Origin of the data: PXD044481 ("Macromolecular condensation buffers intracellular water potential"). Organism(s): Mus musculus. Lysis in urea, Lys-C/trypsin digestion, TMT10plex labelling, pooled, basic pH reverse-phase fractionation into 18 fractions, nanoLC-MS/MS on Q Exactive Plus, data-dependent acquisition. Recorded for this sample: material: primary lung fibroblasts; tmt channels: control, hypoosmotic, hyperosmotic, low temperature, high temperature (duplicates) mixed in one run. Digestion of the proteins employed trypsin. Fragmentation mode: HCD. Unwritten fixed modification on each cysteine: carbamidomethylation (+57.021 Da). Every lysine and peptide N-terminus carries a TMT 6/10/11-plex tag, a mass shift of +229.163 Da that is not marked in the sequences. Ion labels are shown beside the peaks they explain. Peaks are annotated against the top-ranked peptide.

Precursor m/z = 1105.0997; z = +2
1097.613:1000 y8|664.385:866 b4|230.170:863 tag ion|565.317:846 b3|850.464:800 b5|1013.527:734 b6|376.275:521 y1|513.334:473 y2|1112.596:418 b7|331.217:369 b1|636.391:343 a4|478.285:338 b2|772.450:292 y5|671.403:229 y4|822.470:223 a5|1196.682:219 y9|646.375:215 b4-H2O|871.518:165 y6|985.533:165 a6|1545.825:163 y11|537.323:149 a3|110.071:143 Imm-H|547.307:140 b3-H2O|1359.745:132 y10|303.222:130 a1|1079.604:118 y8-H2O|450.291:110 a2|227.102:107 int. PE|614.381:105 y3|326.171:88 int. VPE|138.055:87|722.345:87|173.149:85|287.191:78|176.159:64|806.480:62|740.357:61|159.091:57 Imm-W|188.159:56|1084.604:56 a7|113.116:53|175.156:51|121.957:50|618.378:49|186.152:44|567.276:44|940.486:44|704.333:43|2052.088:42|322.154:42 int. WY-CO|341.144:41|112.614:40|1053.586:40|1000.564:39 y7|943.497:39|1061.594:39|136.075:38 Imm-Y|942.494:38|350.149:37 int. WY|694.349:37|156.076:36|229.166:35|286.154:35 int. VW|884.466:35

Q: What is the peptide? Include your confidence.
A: TFSVWYVPEVTGTHK
Posterior probability: 90%

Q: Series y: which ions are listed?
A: y1, y2, y3, y4, y5, y6, y7, y8, y9, y10 and y11.

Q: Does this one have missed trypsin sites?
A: Missed sites: 0.

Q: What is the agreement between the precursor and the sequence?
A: The error is -6.2 ppm relative to the theoretical m/z of 1105.1065.

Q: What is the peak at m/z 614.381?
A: At m/z 614.381: y3, corresponding to the last 3 residues (THK), charge 1+.